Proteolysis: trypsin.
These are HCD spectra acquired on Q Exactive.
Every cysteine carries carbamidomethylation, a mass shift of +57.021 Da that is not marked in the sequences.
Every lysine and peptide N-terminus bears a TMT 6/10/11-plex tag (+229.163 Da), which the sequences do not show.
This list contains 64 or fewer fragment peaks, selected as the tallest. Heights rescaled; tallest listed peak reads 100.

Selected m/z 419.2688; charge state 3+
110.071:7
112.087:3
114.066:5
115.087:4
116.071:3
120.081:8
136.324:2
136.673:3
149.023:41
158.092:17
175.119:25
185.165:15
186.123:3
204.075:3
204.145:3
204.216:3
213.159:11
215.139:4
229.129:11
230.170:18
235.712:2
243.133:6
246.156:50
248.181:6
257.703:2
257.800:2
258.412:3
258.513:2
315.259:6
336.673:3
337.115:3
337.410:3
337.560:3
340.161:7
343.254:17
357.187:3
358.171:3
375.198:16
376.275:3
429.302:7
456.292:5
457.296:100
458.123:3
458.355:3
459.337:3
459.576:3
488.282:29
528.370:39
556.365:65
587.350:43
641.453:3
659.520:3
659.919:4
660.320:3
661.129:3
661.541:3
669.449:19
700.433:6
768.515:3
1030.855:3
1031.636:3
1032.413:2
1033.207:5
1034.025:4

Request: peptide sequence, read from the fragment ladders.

For precursor m/z 419.2688 and charge 3+: neutral mass 1254.785 Da.

For the y series, read from the C-terminus and start from water plus a proton (19.018):
y1 175.119: +156.101 = R
y2 246.156: +71.037 = A
y3 375.198: +129.042 = E
y4 488.282: +113.084 = L/I
y5 587.350: +99.068 = V
y6 700.433: +113.083 = L/I
From the end of the y ladder to the whole peptide (MH+): 555.36 = a stretch of undetermined residues

The b ions, taken from the N-terminus, build up from a proton (1.007):
b1 343.254: +342.247 = L/I with the terminal +229.16
b2 457.296: +114.042 = N
b3 556.365: +99.069 = V
b4 669.449: +113.084 = L/I
b5 768.515: +99.066 = V

Calculated mass 1254.786 Da; matched peptide INVLVLEAR. Caveat: nothing in these steps tells L from I.

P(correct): 99%
Fragment assignments: 112.087 immonium R-NH3, 158.092 y1-NH3, 175.119 y1, 185.165 internal VL-CO, 213.159 internal VL, 215.139 internal LE-CO, 229.129 y2-NH3, 230.170 cleaved tag, 243.133 internal LE, 246.156 y2, 315.259 a1, 343.254 b1, 357.187 y3-H2O, 358.171 y3-NH3, 375.198 y3, 429.302 a2, 457.296 b2, 488.282 y4, 528.370 a3, 556.365 b3, 587.350 y5, 641.453 a4, 669.449 b4, 700.433 y6, 768.515 b5